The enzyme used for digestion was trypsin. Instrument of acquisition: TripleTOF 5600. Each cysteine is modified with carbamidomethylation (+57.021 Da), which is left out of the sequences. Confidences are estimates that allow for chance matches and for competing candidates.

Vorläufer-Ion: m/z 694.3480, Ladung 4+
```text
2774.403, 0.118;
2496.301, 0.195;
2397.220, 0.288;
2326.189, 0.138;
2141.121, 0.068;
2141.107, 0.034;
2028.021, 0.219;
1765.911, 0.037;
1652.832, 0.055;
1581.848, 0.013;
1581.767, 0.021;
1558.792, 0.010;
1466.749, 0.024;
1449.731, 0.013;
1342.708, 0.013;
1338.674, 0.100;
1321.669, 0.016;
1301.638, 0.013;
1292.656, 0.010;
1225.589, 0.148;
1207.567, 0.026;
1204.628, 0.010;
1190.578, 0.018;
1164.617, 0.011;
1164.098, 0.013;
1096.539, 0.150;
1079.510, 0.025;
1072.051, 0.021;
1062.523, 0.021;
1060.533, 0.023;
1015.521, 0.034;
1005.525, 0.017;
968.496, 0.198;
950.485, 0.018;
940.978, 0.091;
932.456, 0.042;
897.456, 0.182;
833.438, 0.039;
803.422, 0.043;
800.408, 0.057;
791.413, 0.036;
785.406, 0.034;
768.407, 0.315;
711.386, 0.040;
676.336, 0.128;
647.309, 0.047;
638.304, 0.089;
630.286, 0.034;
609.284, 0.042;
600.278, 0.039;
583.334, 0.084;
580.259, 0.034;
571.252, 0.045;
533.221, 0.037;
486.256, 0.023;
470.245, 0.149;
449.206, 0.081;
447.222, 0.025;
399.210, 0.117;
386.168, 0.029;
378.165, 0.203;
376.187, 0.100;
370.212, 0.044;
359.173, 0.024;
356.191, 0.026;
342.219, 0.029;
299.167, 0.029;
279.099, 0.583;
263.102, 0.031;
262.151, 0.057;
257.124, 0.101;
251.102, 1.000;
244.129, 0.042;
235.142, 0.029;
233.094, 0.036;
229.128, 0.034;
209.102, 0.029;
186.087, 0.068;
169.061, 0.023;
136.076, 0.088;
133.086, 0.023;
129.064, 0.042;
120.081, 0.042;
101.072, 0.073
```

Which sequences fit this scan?
DYVAGQIFDLADKLEQAEGQLAHSR
Confidence: near certain

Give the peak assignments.
y2 262.151, y3 399.210, y4 470.245, y5 583.334, y6 711.386, y6++ 356.191, y7 768.407, y8 897.456, y9 968.496, y10 1096.539, y11 1225.589, y12 1338.674, y13 1466.749, y14 1581.767, y14++ 791.413, y15 1652.832, y16 1765.911, y17++ 940.978, y18 2028.021, y19 2141.107, y21 2326.189, y22 2397.220, y23 2496.301, b2 279.099, b3 378.165, b4 449.206, y9-H2O 950.485, y10-NH3 1079.510, y11-H2O 1207.567, y12-NH3 1321.669, y13-NH3 1449.731, y17-NH3++ 932.456, y18-H2O++ 1005.525, y19-NH3++ 1062.523, y22-NH3++ 1190.578, a2 251.102, int. GQ 186.087, int. AH 209.102, int. DK 244.129, int. AGQ 257.124, int. FD 263.102, int. IFD 376.187, int. QAEG 386.168, int. FDLA 447.222, int. DKLE 486.256, Imm-Q 101.072, Imm-F 120.081, Imm-Y 136.076